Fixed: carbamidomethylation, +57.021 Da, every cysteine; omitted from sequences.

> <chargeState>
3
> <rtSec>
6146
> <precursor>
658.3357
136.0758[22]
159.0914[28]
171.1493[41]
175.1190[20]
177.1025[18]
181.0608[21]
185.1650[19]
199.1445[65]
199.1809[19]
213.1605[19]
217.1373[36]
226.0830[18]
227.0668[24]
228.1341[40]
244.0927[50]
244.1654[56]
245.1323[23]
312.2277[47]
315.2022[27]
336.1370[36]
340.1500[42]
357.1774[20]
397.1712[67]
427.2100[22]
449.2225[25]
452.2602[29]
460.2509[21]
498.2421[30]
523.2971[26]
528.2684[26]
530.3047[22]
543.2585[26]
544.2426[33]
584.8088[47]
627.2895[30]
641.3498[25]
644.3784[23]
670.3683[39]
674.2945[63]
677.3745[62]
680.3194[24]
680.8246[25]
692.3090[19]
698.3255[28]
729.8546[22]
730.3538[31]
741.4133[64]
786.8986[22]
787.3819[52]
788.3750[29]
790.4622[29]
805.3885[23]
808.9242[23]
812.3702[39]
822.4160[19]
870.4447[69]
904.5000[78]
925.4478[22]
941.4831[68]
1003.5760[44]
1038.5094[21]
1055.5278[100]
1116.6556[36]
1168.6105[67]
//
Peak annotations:
244.1654 y2
315.2022 y3
452.2602 y4
523.2971 y5
670.3683 y6
741.4133 y7
870.4447 y8
941.4831 y9
1055.5278 y10
528.2684 y10++
1168.6105 y11
584.8088 y11++
641.3498 y12++
808.9242 y15++
244.0927 b2
357.1774 b3
692.3090 b6
805.3885 b7
427.2100 y8-NH3++
1038.5094 y10-NH3
226.0830 b2-H2O
227.0668 b2-NH3
340.1500 b3-NH3
397.1712 b4-NH3
543.2585 b5-H2O
544.2426 b5-NH3
674.2945 b6-H2O
787.3819 b7-H2O
788.3750 b7-NH3
217.1373 internal MI-CO
228.1341 internal LN
245.1323 internal MI
336.1370 internal GFM
449.2225 internal LGFM
Peptide call: QDLGFMILNAEAFAHAPK [99%]
Chemical formula: C90H137N23O25S
Theoretical neutral mass: 1971.9877 Da
Precursor mass error: -1.2 ppm
Intensity explained: 59%
Bond coverage: 13 of 17
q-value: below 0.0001
Protein: mannose-1-phosphate guanylyltransferase (F7D13_09110, A0ABX6EJ66)
Order not fixed by the main ion series: Q1-D2, G4-M6, P17-K18
Another precursor seems to contribute: VVLVNIFAGINR, charge 2, m/z 657.90; its peaks: y1 175.1190, b2 199.1445, b3 312.2277, y5 530.3047, y6 677.3745, y7 790.4622, y8 904.5000, y10 1116.6556

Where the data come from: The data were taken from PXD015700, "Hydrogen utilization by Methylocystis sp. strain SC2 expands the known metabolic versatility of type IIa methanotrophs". The biological material was derived from Methylocystis hydrogenophila. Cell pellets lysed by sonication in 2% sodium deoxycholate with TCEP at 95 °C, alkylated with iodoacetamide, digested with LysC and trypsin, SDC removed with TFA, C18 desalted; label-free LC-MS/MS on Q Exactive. Sample conditions: strain: SC2; material: cells. Digestion of the proteins employed trypsin. The mass spectrometer used for acquisition was Q Exactive.